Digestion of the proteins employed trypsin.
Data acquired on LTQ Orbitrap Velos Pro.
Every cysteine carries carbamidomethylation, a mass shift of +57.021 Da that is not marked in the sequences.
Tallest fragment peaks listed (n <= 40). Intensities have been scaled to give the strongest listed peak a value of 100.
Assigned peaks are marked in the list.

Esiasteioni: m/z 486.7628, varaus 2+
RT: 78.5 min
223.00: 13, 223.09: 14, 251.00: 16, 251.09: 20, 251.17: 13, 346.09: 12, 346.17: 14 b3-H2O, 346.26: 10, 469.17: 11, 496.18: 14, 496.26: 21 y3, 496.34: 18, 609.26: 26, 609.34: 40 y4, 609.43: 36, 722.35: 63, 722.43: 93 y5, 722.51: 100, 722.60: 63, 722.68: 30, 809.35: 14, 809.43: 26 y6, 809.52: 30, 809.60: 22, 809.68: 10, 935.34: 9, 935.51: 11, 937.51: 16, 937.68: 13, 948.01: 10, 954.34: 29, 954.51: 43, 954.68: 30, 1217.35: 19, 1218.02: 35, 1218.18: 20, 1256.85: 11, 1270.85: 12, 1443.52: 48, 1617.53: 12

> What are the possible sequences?
YSLLWYK
Estimated confidence: very high

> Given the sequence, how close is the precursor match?
The error is -0.6 ppm, given a calculated m/z of 486.7631.

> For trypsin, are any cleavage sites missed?
Missed cleavages: none.

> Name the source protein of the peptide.
Phosphotransferase system, EIIC family protein (TS59_0945, A0AAE2JTM0, Mycoplasma mycoides), residues 128 to 134 (not unique: other genes encoding it, 1).

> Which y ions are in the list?
y3, y4, y5 and y6.